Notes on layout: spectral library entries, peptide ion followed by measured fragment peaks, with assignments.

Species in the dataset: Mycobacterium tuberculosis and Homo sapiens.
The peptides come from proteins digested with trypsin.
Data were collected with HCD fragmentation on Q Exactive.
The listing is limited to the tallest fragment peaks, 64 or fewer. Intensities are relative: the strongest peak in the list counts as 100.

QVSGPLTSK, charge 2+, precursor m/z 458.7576
100.076(9)
101.071(16) = a1
102.055(8)
110.071(27)
115.087(7)
120.081(34)
127.086(8)
129.102(100) = y1-H2O
130.086(67) = y1-NH3
136.075(17)
138.091(13)
143.117(22)
147.112(81) = y1
155.081(9)
155.118(12)
171.112(11)
173.128(9)
175.119(18)
182.128(51)
183.112(80)
183.148(14)
185.165(10)
187.144(22)
200.139(33) = a2
210.123(15) = b2-H2O
211.107(9) = b2-NH3
211.143(10)
215.138(8)
216.134(7) = y2-H2O
233.164(13)
234.144(25) = y2
242.112(16) = SGP internal
246.180(11)
249.098(11)
258.147(8)
267.107(8)
273.168(17) = y5²⁺
280.129(9)
294.181(9) = PLT-H2O internal
312.190(8) = PLT internal
327.200(10)
335.191(39) = y3
354.176(13) = b4-H2O
363.186(10)
368.154(7)
394.467(10)
394.801(7)
420.241(9)
469.293(9)
536.314(8)
545.329(17) = y5
551.330(14)
552.332(22)
564.310(9) = b6-H2O
569.340(23)
570.341(32)
602.350(15) = y6
625.383(9)
640.415(17)
641.416(41)
668.410(11)
669.411(29)
689.379(32) = y7
740.481(24)
Reliability: 0.99

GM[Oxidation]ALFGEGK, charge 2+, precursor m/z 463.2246
101.107(2) = K immonium
102.055(5) = E immonium
113.071(15)
120.081(40) = F immonium
124.039(100)
129.102(32) = y1-H2O
130.086(13) = y1-NH3
136.075(10)
141.065(31) = b2-CH4SO
141.102(3)
147.112(16) = y1
149.070(4)
157.133(8) = AL-CO internal
158.092(4)
169.097(4)
169.133(2)
172.071(3)
173.091(3)
173.128(3)
175.118(8)
177.065(5)
184.107(6)
185.128(6) = AL internal
186.123(11) = y2-H2O
187.071(6) = GE internal
187.107(5) = y2-NH3
188.037(38)
191.084(3)
197.128(2)
200.139(4)
201.123(3)
204.134(52) = y2
205.063(47) = b2
205.094(9) = FG internal
212.102(9) = b3-CH4SO
233.164(4) = LF-CO internal
244.092(4) = GEG internal
261.159(4) = LF internal
262.154(4)
273.140(3)
276.100(23) = b3
290.161(3)
297.191(3)
311.170(3)
315.165(13) = y3-H2O
318.180(3) = LFG internal
319.137(3)
325.186(3) = b4-CH4SO
326.153(3)
328.673(3)
333.175(8) = y3
334.139(7) = FGE internal
355.160(2)
372.188(3) = y4-H2O
390.197(37) = y4
391.159(3) = FGEG internal
431.226(6) = prec-CH4SO²⁺
444.256(13)
519.254(5) = y5-H2O
537.265(44) = y5
559.284(3)
607.322(5)
650.348(15) = y6
721.385(25) = y7
Reliability: 0.99

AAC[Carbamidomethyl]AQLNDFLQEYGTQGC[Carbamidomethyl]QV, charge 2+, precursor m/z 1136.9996
101.071(57) = Q immonium
125.552(10)
126.055(21)
133.043(65) = C(cam) immonium
136.076(21) = Y immonium
138.055(62)
141.065(9)
168.065(25)
183.112(29)
204.085(29)
212.103(32)
218.059(52)
228.133(100) = y2-H2O
229.117(60) = y2-NH3
230.115(9)
232.074(20)
242.148(10)
246.144(71) = y2
258.109(9)
269.123(9)
283.139(23)
289.096(43)
303.111(63) = b3
329.090(38)
346.117(55) = QGC[Carbamidomethyl] internal
360.132(56) = C[Carbamidomethyl]AQ internal
366.137(11)
374.148(27) = b4
388.165(8) = y3-H2O
389.147(22) = y3-NH3
406.175(38) = y3
431.166(24) = AC[Carbamidomethyl]AQ internal
432.183(12)
433.169(9)
450.194(9) = YGTQ internal
454.194(11)
463.193(10) = y4
473.217(11) = C[Carbamidomethyl]AQL internal
485.183(8) = b5-NH3
490.228(9) = LNDF internal
502.203(55) = b5
504.185(13)
505.520(11)
505.579(10)
544.192(9)
556.218(11)
561.228(10)
573.242(12)
574.230(11) = y5-NH3
591.251(31) = y5
601.258(23)
615.296(42) = b6
729.326(22) = b7
731.308(12) = y7-H2O
732.286(9) = y7-NH3
747.309(11)
749.320(12) = y7
844.364(10) = b8
894.378(8) = y8-H2O
912.386(9) = y8
913.395(10) = y8+i
974.392(10) = b9-NH3
991.424(12) = b9
992.439(11)
Reliability: 0.99